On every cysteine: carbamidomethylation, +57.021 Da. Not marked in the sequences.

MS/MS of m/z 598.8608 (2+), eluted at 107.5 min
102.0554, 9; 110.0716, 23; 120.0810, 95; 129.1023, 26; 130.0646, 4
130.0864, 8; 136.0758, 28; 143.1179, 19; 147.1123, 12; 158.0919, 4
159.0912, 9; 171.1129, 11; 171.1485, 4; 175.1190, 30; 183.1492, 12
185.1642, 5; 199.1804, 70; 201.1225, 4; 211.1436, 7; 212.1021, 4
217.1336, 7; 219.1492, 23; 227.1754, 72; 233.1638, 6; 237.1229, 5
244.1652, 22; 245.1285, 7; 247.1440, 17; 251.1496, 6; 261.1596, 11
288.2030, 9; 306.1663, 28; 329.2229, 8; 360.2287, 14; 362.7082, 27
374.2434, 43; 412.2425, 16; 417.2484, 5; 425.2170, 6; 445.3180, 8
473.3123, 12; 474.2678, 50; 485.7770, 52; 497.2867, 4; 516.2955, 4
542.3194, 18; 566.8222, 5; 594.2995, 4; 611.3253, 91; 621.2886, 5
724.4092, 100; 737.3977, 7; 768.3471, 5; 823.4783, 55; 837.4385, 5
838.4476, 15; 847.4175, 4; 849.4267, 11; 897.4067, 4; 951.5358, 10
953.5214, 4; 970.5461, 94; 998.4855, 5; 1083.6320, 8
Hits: {"LLFVLHGLER": 0.99}
Modified residues: none
Theoretical neutral mass: 1195.7077 Da
Precursor error: -0.6 ppm
Intensity explained: 79%
Cleavages seen: 8 of 9
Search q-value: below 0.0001
Source protein: NLR family member X1 (Nlrx1, Q3TL44)
Protein's organism: Mus musculus
Order taken from the database: L8-E9
What each peak is: 102.0554 = imm. E, 110.0716 = imm. H, 120.0810 = imm. F, 143.1179 = GL-CO internal, 158.0919 = y(1)-NH3, 171.1129 = GL internal, 175.1190 = y(1), 199.1804 = a(2), 219.1492 = FV-CO internal, 227.1754 = b(2), 233.1638 = LF-CO internal, 247.1440 = FV internal, 251.1496 = LH internal, 261.1596 = LF internal, 306.1663 = y(5) 2+, 360.2287 = LFV internal, 362.7082 = y(6) 2+, 374.2434 = b(3), 412.2425 = y(7) 2+, 417.2484 = y(3), 445.3180 = a(4), 473.3123 = b(4), 474.2678 = y(4), 485.7770 = y(8) 2+, 497.2867 = FVLH internal, 542.3194 = y(9) 2+, 594.2995 = y(5)-NH3, 611.3253 = y(5), 724.4092 = y(6), 823.4783 = y(7), 953.5214 = y(8)-NH3, 970.5461 = y(8), 1083.6320 = y(9)

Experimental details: Source species: Mus musculus. Recorded for this sample: genotype: wild type; material: heart; extract: integral membrane fraction (carbonate-extracted); time: adult. Cleaved with trypsin.